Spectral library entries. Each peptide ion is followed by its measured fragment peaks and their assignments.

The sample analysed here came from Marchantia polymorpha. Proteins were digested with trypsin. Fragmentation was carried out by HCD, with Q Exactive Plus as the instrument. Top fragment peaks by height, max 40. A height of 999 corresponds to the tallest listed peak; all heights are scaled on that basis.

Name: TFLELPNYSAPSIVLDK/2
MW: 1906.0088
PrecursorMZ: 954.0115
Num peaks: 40
120.0804 284 imm(F)
129.1018 112 y1-H2O+
136.0753 113 imm(Y)
147.1121 92 y1+
175.1182 109
212.1020 96 PN internal
215.1385 68 LE-CO internal
219.1484 203
221.1272 225 a2+
243.1327 239 LE internal
247.1425 159
249.1224 515 b2+
277.1172 72
317.1853 79
326.1670 65
344.1956 76 b3-H2O+
356.2160 109 LEL internal
362.2064 278 b3+
375.2216 66 y3+
376.1850 129
390.2001 80 FLE internal
463.2539 89 a4+
473.2375 137 b4-H2O+
491.2478 417 b4+
576.3358 66 a5+
586.3232 74 b5-H2O+
604.3320 97 b5+
652.3464 153 y12++
708.8842 71 y13++
771.4578 300 y7+
842.4989 120 y8+
861.4481 77
929.5288 149 y9+
1049.5081 97
1092.5811 73 y10+
1220.5602 119
1221.5623 178
1303.6840 999 y12+
1384.6174 106
1416.7744 98 y13+
Assignment confidence: 99%

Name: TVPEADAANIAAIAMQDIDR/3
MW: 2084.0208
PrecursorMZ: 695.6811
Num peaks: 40
101.0714 91 imm(Q)
102.0550 64 imm(E)
104.0532 105 imm(M)
120.0808 166
129.1023 96
136.0753 98
147.1126 97
157.1331 106 IA-CO internal
173.1279 880 a2+
175.1186 297 y1+
185.1283 68 IA internal
201.1229 415 b2+
227.1017 147 PE internal
290.1454 110 y2+
298.1375 80 PEA internal
391.6854 346
403.2292 176 y3+
413.1661 123 PEAD internal
427.2051 729
462.7235 269
475.2934 68
484.2025 85 PEADA internal
518.2532 234 y4+
555.2344 147
646.3139 299 y5+
652.2568 206
669.2819 507
777.3546 802 y6+
782.3661 275
836.3781 120
848.3912 999 y7+
853.4028 100
869.4019 99 b9+
924.4352 383
942.9537 79 y18++
961.4808 282 y8+
1032.5151 480 y9+
1103.5504 283 y10+
1194.6290 85
1897.2073 84
Assignment confidence: 99%

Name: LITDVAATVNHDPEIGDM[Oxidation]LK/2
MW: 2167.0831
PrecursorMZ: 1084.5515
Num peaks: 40
120.5061 131
120.5619 104
199.1799 229 a2+
227.1748 217 b2+
316.1486 112 TDV internal
407.2305 216 y3+
429.2335 174 ITDV internal
443.2491 243 b4+
500.2695 136
514.3259 115 a5+
542.3170 160 b5+
571.3052 145
579.2779 283 y5+
613.3524 173 b6+
684.3917 130 b7+
692.3641 176 y6+
767.4265 164 b8-H2O+
778.3749 112 y14++
813.8911 135 y15++
854.4583 404 y8-CH4SO+
863.4266 148 y16++
918.4570 869 y8+
939.4576 132 y18-CH4SO++
971.4631 206 y18++
1033.4812 167 y9+
1043.5376 98
1052.5477 999 precursor-CH4SO++
1075.5419 254 precursor-H2O++
1170.5406 148 y10+
1220.5819 151 y11-CH4SO+
1250.6354 528 b12+
1284.5848 291 y11+
1383.6567 137 y12+
1420.7004 113 y13-CH4SO+
1484.7031 188 y13+
1491.7291 99
1555.7419 191 y14+
1562.7855 101 y15-CH4SO+
1589.8042 141 b15+
1626.7744 208 y15+
Assignment confidence: 99%